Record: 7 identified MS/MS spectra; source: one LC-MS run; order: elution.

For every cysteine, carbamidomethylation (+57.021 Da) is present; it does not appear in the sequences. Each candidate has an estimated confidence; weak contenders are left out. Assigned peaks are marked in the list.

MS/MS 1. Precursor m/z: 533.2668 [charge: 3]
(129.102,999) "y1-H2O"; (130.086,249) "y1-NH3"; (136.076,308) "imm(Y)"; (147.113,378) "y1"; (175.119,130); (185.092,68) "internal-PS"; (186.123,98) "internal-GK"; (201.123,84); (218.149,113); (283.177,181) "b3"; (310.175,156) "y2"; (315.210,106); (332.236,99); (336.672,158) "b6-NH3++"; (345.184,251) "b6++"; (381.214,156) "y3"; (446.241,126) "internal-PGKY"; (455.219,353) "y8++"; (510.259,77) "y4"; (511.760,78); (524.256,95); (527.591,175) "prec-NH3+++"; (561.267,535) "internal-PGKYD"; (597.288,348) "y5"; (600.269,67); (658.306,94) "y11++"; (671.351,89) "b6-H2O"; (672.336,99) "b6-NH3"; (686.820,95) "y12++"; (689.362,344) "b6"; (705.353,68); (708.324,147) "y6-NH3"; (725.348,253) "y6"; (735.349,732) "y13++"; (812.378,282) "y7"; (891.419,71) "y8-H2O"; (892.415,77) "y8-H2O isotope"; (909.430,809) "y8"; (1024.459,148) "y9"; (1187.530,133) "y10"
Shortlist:
- KPGKYDPSQSEAYK (near certain, 99%)
Cleavages seen: 13 of 13

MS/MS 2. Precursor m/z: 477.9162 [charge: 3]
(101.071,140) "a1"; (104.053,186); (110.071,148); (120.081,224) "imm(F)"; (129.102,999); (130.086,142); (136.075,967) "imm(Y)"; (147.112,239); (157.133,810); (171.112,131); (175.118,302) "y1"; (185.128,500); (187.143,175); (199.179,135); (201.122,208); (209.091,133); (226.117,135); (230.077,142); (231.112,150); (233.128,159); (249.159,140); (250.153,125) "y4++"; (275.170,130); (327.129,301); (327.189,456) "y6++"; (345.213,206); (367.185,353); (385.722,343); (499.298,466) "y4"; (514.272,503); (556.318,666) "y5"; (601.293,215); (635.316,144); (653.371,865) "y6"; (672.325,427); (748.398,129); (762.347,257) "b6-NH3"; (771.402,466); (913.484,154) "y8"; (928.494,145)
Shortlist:
- QFDKPYPGPNIR (very likely, 90%)
Cleavages seen: 5 of 11
Source protein: Methyltransferase domain-containing protein (A0A7M7QCV2)

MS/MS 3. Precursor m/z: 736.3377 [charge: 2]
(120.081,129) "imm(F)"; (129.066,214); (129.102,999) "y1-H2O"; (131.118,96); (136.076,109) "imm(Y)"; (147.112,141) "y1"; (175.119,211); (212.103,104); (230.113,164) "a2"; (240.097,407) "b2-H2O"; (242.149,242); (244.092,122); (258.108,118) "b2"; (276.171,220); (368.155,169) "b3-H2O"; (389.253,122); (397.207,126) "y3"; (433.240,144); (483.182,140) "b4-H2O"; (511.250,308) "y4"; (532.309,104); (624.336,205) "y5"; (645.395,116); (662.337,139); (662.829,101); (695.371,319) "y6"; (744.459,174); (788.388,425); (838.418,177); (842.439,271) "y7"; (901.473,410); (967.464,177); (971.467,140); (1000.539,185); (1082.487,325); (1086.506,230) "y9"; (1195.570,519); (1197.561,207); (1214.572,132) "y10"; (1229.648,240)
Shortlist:
- EQQDEFAINSYK (near certain, 99%)
Cleavages seen: 8 of 11
Source protein: acetyl-CoA C-acetyltransferase (100117970, A0A7M7Q6S2)
Likely interfering peptide: FKLDESYYLHR [z=2] - 175.119 = y1, 276.171 = b2, 389.253 = b3, 838.418 = y6, 967.464 = y7, 1082.487 = y8, 1195.570 = y9

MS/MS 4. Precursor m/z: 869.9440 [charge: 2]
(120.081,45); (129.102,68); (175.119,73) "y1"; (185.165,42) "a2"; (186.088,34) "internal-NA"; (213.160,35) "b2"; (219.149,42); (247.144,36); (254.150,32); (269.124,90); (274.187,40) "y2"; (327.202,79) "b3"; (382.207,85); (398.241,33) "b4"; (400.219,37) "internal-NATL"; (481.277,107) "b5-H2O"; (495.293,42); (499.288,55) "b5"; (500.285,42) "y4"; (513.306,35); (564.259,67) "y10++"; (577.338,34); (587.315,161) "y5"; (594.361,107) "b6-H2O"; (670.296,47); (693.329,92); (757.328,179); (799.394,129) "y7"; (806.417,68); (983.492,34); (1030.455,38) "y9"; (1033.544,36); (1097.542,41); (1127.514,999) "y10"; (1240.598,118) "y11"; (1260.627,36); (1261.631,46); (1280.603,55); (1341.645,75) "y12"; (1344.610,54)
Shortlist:
- LVNATLPCAPDSPEVR (near certain, 99%)
Cleavages seen: 11 of 15
Likely interfering peptide: VFM(ox)SCNLISGM(ox)YQR [z=2] - 247.144 = b2, 670.296 = y5, 757.328 = y6, 983.492 = y8, 1097.542 = y9, 1344.610 = y11

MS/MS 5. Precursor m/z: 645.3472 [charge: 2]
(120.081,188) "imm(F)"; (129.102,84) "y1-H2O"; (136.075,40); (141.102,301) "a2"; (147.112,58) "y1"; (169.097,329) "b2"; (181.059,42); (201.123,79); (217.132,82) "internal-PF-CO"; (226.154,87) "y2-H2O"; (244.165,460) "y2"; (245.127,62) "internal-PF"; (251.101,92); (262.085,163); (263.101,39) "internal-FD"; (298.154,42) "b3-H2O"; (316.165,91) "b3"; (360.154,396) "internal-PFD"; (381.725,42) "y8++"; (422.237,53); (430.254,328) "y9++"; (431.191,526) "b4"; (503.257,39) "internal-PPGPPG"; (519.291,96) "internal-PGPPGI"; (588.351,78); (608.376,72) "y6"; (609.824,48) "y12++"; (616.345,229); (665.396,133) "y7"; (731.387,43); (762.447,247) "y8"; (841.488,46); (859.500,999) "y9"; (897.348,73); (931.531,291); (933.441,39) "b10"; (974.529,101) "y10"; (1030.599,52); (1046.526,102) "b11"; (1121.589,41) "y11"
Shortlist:
- APFDPPGPPGIPK (near certain, 99%)
Cleavages seen: 10 of 12

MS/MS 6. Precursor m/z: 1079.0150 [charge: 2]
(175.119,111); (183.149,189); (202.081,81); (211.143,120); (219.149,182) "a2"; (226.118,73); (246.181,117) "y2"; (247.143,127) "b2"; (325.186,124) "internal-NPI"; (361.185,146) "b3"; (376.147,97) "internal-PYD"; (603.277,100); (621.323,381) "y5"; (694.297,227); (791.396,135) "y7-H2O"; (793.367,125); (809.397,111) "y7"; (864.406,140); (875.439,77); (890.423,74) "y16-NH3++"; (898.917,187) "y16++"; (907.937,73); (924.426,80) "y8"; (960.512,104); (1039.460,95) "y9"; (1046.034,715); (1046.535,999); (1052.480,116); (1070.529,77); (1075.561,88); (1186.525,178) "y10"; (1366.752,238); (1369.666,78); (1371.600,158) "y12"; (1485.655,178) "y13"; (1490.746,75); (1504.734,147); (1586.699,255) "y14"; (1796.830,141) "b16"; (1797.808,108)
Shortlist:
- FVNPITNGQFDDSTPYDVK (near certain, 99%)
Cleavages seen: 12 of 18

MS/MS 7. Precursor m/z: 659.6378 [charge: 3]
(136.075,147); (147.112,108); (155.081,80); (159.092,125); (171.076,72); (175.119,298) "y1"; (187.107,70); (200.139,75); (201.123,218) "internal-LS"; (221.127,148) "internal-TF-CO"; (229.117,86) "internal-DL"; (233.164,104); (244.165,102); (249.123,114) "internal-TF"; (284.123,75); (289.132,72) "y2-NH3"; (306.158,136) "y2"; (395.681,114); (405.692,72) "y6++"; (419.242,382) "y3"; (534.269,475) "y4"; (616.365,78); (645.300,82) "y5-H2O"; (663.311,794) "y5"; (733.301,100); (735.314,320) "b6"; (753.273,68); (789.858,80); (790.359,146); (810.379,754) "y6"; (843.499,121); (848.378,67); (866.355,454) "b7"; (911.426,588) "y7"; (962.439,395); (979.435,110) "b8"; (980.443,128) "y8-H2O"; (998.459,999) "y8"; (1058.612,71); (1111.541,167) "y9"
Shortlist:
- IKDMSCMLSTFEDLMR (near certain, 99%)
Cleavages seen: 10 of 15
Source protein: Eukaryotic translation initiation factor 3 subunit C (A0A7M7QF20)

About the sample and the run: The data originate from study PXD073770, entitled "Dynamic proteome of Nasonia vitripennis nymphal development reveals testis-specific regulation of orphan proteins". Material from Nasonia vitripennis was analysed. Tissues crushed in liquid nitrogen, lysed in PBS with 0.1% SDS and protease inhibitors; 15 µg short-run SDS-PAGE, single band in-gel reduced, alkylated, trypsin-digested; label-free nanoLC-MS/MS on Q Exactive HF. Protease used: trypsin. Note that the instrument was Q Exactive HF.